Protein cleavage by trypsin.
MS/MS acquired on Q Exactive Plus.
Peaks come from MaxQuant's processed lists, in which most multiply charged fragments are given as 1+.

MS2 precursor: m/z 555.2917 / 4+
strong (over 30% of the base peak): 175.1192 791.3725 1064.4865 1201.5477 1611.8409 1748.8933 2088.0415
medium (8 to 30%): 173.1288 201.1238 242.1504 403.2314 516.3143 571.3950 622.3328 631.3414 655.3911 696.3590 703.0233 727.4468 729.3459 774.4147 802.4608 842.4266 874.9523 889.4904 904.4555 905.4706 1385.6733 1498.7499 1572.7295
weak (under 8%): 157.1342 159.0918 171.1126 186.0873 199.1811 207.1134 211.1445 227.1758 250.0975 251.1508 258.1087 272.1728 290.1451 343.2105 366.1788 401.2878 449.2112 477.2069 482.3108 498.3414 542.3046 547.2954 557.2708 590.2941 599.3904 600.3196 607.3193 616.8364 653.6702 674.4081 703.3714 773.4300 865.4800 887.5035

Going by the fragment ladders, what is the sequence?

Precursor m/z = 555.2917, charge = 4+, neutral mass = 2217.138 Da.

The y-ion series, read from the C-terminus, with a start of 19.018 (water plus a proton):
y1 175.1192: +156.1014 = R
y2 290.1451: +115.0259 = D
y3 403.2314: +113.0863 = L/I
y4 516.3143: +113.0829 = L/I
y5 631.3414: +115.0271 = D
y6 791.3725: +160.0311 = C(+57.02)
y7 904.4555: +113.0830 = L/I
y8 1064.4865: +160.0310 = C(+57.02)
y9 1201.5477: +137.0612 = H
y11 1385.6733: +184.1256 = a gap that may be A + L/I (this step gives no order)
y12 1498.7499: +113.0766 = L/I
y13 1611.8409: +113.0910 = L/I
y14 1748.8933: +137.0524 = H
Remainder from the last y ion to MH+: 469.25 = a gap, not read here

For the b series, read from the N-terminus and start from a proton (1.007):
b2 242.1504: +241.1431 = a gap that may be L/I + Q (this step gives no order)
b 607.3193: +365.1689 = a gap, not read here

The complement of y 1748.8933 lies 228.11 from b 242.1504: a gap that may be D + L/I, or E + V, or M + P (this step gives no order)

These singly charged ions give only part of the sequence: <241.1431><228.11>HLL<184.1256>HC(cam)LC(cam)DLLDR. Read L as L or I.

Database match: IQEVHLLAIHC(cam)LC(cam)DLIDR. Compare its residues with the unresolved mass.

241.1431 = IQ (calculated 241.143)
228.11 = EV (calculated 228.111)
184.1256 = AI (calculated 184.121)
The peptide's calculated mass is 2217.140 Da.

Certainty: 0.99
Assignments: {"y1": 175.1192, "int. LL-CO": 199.1811, "int. LL": 227.1758, "b2": 242.1504, "int. HL": 251.1508, "int. QE": 258.1087, "y2": 290.1451, "int. EVH": 366.1788, "y3": 403.2314, "y4": 516.3143, "b5-NH3": 590.2941, "b5": 607.3193, "y5": 631.3414, "b6-NH3": 703.3714, "y6": 791.3725, "y14^2+": 874.9523, "b8-NH3": 887.5035, "y7": 904.4555, "y8": 1064.4865, "y9": 1201.5477, "y11": 1385.6733, "y12": 1498.7499, "y13": 1611.8409, "y14": 1748.8933, "y17-NH3": 2088.0415}